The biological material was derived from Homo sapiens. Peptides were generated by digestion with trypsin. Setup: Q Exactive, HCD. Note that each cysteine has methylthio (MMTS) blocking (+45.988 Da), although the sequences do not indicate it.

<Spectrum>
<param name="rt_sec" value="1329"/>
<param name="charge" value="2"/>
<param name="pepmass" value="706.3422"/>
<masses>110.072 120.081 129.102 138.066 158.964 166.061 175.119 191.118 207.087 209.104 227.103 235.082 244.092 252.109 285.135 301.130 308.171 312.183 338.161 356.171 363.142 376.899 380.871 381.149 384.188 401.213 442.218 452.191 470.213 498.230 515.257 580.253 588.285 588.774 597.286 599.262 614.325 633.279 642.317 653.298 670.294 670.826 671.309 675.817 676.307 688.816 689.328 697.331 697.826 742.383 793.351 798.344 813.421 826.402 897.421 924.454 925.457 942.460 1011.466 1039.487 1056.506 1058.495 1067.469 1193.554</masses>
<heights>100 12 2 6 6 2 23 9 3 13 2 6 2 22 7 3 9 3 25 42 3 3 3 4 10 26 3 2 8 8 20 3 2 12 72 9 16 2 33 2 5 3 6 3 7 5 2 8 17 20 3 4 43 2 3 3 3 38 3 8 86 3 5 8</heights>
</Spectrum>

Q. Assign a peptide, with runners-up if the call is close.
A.
1) AFHNEAQVNPER (secure)

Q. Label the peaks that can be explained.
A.
- 175.12: y1
- 401.21: y3
- 515.26: y4
- 614.33: y5
- 742.38: y6
- 813.42: y7
- 942.46: y8
- 1056.51: y9
- 1193.55: y10
- 597.29: y10(2+)
- 670.83: y11(2+)
- 356.17: b3
- 470.21: b4
- 599.26: b5
- 670.29: b6
- 798.34: b7
- 897.42: b8
- 1011.47: b9
- 384.19: y3-NH3
- 498.23: y4-NH3
- 924.45: y8-H2O
- 1039.49: y9-NH3
- 588.29: y10-H2O(2+)
- 588.77: y10-NH3(2+)
- 338.16: b3-H2O
- 191.12: a2
- 442.22: a4
- 697.33: parent-H2O(2+)
- 697.83: parent-NH3(2+)
- 227.10: int(PE)
- 244.09: int(NE)
- 252.11: int(HN)
- 285.14: int(FH)
- 363.14: int(HNE-H2O)
- 381.15: int(HNE)
- 452.19: int(HNEA)
- 110.07: imm H
- 120.08: imm F
- 925.46: y8-H2O isotope

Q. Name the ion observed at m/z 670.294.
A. Assignment for m/z 670.294: b6, i.e. the first 6 residues (AFHNEA), charge 1+.

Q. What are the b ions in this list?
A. b3, b4, b5, b6, b7, b8 and b9.

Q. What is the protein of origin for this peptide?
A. T-complex protein 1 subunit alpha (TCP1, P17987), residues 469 to 480.

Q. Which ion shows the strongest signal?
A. The peak at m/z 110.072 is assigned to imm H, which represents the immonium ion of histidine.